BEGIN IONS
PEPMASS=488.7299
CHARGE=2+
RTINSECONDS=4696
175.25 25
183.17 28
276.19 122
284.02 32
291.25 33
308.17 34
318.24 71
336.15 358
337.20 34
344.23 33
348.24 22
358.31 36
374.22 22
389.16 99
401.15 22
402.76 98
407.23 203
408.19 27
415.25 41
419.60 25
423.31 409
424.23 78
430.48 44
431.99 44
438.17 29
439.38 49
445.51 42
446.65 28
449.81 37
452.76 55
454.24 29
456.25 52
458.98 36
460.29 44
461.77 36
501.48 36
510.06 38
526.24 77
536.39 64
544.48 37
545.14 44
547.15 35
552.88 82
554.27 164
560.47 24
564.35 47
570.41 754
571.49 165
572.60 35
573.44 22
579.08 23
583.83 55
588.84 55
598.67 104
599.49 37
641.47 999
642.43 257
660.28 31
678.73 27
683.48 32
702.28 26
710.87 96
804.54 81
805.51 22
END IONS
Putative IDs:
- DGYAFFTR: 99%
Modifications: none | Molecular formula: C46H61N11O13 | Precursor mass error: +0.2 ppm | Explained intensity: 68% | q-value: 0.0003 | Protein match: GTP cyclohydrolase III (gch3, A0A558GCS9) | Location: 48-55 | Measured neutral mass: 975.445 Da
Ion assignments: 175.25 [y1+] | 276.19 [y2+] | 308.17 [a3+] | 318.24 [b3-H2O+] | 336.15 [b3+] | 389.16 [b4-H2O+] | 402.76 [y6++] | 407.23 [b4+] | 408.19 [b4+ M+1] | 423.31 [y3+] | 424.23 [y3+ M+1] | 554.27 [b5+] | 570.41 [y4+] | 571.49 [y4+ M+1] | 641.47 [y5+] | 642.43 [y5+ M+1] | 804.54 [y6+] | 805.51 [y6+ M+1]

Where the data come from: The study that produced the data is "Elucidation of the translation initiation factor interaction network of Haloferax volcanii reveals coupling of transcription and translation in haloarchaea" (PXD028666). The sample originates from Haloferax volcanii. Conditions of this sample: material: cytoplasmic extract, nickel affinity eluate; extract: His6-tag co-affinity isolation, tryptic digest. Digestion protease: trypsin. These are CID spectra acquired on LTQ Orbitrap Velos. MS2 resolution: low (0.5 m/z tolerance).